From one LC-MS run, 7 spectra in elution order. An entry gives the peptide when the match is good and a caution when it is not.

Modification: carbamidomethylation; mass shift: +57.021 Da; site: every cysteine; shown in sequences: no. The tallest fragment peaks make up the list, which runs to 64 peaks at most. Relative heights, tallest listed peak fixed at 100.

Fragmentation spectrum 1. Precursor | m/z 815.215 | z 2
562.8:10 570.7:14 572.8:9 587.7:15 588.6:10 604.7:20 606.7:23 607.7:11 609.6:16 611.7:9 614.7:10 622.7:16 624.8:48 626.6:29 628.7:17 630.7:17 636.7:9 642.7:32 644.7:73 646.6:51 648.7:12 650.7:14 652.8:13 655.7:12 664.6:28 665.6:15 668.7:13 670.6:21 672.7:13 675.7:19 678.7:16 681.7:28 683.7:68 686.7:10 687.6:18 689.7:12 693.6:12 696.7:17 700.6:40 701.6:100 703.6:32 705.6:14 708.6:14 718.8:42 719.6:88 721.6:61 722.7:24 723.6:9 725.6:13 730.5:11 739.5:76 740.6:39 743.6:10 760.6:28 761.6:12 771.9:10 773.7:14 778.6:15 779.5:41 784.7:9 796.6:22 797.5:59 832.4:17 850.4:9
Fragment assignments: none made
Top candidate: none found

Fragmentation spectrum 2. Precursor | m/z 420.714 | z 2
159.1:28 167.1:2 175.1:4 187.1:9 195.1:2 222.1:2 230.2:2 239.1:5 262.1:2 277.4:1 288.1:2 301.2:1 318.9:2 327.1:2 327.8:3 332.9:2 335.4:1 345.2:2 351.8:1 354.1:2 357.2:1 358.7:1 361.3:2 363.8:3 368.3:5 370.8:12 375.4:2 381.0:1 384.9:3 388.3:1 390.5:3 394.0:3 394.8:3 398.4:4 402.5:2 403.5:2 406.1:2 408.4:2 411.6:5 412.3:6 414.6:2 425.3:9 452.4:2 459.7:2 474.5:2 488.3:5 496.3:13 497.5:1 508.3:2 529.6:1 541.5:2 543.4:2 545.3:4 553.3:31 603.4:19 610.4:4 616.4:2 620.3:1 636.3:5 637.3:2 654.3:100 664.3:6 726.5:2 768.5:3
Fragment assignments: 159.1 is a_2, 175.1 is y_1, 187.1 is b_2, 262.1 is y_2, 288.1 is b_3, 327.8 is y_6^2+, 425.3 is y_3, 496.3 is y_4, 497.5 is y_4 isotope, 553.3 is y_5, 636.3 is y_6-H2O, 654.3 is y_6
Top candidate: SVTGAYSR
ID confidence: good, 95%
Matched intensity: 58%; Order taken from the database: S1-V2

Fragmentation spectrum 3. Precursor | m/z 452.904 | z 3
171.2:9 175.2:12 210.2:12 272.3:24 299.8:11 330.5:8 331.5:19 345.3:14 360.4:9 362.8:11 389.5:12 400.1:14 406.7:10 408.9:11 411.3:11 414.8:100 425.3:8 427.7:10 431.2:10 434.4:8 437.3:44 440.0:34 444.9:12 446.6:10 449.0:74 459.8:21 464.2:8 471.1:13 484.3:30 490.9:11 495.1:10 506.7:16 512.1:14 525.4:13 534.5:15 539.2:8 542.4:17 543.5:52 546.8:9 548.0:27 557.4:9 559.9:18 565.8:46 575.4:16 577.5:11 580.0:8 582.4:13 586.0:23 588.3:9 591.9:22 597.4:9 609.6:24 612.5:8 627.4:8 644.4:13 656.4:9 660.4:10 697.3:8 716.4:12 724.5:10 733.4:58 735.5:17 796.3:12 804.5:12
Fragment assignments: 175.2 is y_1, 272.3 is b_2, 330.5 is y_9^3+, 345.3 is y_3, 414.8 is y_11^3+, 437.3 is y_8^2+, 449.0 is b_8^2+, 484.3 is b_4, 495.1 is y_9^2+, 542.4 is b_10^2+, 543.5 is y_10^2+, 591.9 is b_11^2+, 597.4 is b_5, 612.5 is y_11-H2O^2+
Top candidate: DRPDLSGRDAVR
ID confidence: good, 90%
Matched intensity: 37%; Order taken from the database: S6-R8

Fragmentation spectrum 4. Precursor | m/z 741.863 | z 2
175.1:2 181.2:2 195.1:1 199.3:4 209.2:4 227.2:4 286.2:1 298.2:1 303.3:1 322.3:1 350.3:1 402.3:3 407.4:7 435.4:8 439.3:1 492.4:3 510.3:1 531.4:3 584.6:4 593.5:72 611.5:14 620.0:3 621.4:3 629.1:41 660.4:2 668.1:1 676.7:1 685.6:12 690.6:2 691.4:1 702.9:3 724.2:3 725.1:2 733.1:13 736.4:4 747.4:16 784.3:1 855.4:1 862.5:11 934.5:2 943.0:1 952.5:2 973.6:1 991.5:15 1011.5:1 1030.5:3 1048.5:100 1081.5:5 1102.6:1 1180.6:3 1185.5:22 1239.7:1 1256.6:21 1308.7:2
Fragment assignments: none made
Top candidate: unassigned

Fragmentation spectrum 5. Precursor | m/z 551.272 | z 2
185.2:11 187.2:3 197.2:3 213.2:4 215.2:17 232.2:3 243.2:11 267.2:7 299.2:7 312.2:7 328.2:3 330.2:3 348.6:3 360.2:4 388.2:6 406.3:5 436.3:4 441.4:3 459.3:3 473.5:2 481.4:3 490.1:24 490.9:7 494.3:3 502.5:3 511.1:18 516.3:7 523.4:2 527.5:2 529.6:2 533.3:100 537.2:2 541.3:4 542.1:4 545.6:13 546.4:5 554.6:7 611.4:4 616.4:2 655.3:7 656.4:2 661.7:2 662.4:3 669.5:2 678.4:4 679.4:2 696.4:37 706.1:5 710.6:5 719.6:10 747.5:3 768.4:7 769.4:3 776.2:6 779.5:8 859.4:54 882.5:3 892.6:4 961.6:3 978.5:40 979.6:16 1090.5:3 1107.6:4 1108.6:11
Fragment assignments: 215.2 is a_2, 243.2 is b_2, 388.2 is b_3-H2O, 406.3 is b_3, 436.3 is y_3, 516.3 is y_4-NH3, 533.3 is y_4, 696.4 is y_5, 859.4 is y_6
Top candidate: ELYYPFNR
ID confidence: fair, 75%

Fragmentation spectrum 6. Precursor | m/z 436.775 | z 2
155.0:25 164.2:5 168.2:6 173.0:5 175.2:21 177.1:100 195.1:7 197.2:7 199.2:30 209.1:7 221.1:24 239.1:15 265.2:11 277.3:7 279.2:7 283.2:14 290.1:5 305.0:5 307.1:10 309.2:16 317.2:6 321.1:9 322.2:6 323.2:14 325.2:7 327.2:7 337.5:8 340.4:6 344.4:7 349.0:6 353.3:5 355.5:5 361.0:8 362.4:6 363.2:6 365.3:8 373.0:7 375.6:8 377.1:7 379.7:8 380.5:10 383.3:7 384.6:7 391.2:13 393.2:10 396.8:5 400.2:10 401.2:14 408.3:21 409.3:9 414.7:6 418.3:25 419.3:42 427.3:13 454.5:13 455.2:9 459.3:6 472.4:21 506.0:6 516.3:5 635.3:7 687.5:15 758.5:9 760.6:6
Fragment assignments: none made
Top candidate: unknown

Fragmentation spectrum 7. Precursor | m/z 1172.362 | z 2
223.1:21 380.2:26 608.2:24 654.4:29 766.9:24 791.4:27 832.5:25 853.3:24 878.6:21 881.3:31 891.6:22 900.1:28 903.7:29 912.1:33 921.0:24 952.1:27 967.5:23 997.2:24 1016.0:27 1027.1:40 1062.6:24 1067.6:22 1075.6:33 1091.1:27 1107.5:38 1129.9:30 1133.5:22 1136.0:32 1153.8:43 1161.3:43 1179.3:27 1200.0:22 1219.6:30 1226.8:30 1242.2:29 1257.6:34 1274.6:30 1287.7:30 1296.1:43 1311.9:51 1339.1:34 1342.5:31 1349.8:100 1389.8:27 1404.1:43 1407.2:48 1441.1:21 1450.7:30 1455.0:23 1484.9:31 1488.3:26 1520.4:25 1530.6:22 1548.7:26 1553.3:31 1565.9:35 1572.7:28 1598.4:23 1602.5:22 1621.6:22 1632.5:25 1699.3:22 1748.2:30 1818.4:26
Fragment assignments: none made
Top candidate: no reliable match

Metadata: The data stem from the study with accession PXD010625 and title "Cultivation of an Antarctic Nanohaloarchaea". Sample details: run type: fraction series; organism: Candidatus Nanohaloarchaeum antarcticus with Halorubrum lacusprofundi (enrichment co-culture); material: cells (whole cell protein extract); extract: SDS-PAGE gel slice, in-gel trypsin digest; fraction: gel slice below 52 kDa. For digestion, trypsin was used. Spectra from Orbitrap Fusion Lumos. Expect fragment mass errors of up to 0.5 m/z.